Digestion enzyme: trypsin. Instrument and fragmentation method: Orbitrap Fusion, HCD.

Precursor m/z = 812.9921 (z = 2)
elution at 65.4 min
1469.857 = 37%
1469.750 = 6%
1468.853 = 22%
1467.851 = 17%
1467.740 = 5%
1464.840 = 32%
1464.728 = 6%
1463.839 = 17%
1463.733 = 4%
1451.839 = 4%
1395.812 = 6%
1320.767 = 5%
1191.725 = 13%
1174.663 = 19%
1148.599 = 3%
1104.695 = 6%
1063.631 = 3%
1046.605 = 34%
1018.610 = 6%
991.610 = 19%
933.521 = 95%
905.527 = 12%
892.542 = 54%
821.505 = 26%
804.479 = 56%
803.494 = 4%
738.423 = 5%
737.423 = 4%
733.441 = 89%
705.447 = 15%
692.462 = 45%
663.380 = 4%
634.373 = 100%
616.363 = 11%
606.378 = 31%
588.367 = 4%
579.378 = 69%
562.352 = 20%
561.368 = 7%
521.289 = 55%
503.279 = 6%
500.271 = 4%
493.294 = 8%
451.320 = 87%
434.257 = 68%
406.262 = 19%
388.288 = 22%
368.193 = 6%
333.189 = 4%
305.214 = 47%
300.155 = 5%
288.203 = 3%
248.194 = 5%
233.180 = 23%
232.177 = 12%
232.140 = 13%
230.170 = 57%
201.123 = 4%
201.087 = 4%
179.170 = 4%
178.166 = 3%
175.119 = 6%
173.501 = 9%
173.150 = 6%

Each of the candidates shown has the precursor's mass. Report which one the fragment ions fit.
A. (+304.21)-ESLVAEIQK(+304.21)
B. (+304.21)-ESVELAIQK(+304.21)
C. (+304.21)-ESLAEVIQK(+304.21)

A. Matched b and y ions by option: 16 for A, 10 for B and 12 for C.

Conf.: 0.99
Annotated peaks:
* 201.087 = internal AE
* 201.123 = internal SL
* 300.155 = internal VAE
* 305.214 = intact tag
* 406.262 = a1
* 434.257 = b1
* 451.320 = y1
* 493.294 = a2
* 503.279 = b2-18
* 521.289 = b2
* 561.368 = y2-18
* 562.352 = y2-17
* 579.378 = y2
* 606.378 = a3
* 616.363 = b3-18
* 634.373 = b3
* 692.462 = y3
* 705.447 = a4
* 733.441 = b4
* 803.494 = y4-18
* 804.479 = b5
* 821.505 = y4
* 892.542 = y5
* 905.527 = a6
* 933.521 = b6
* 991.610 = y6
* 1018.610 = a7
* 1046.605 = b7
* 1104.695 = y7
* 1174.663 = b8
* 1191.725 = y8